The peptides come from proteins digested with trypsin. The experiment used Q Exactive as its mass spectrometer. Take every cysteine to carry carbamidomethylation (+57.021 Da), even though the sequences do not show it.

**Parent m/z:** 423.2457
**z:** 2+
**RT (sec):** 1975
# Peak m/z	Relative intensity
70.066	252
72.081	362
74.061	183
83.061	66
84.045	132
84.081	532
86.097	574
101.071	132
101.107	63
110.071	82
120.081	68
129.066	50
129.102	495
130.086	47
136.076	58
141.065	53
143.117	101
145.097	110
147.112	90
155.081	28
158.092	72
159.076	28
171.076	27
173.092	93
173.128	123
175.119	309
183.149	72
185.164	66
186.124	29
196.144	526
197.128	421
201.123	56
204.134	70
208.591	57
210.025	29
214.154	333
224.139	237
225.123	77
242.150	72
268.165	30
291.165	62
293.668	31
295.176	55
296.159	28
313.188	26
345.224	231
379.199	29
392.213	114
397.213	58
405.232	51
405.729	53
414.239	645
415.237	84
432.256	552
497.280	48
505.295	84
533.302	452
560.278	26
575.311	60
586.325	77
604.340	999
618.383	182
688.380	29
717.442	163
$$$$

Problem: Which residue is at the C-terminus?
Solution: Arginine, written R.

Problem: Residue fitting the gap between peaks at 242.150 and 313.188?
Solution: A residue mass of 71.037, that of alanine (A), matches the observed gap of 71.038.

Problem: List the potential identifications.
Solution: {"QLATSGIR": 0.99}

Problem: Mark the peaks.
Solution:
175.119 → y1
345.224 → y3
432.256 → y4
533.302 → y5
604.340 → y6
242.150 → b2
313.188 → b3
158.092 → y1-NH3
586.325 → y6-H2O
293.668 → y6-H2O^2
224.139 → b2-H2O
225.123 → b2-NH3
295.176 → b3-H2O
296.159 → b3-NH3
101.071 → a1
214.154 → a2
145.097 → AT-CO internal
155.081 → AT-H2O internal
173.092 → AT internal
74.061 → immonium T
84.045 → immonium Q-NH3
86.097 → immonium L/I
Looks chimeric with: KVLLTSGK/2 at m/z 423.28, with y1 147.112, y2 204.134, y3 291.165, y4 392.213, y5 505.295, y6 618.383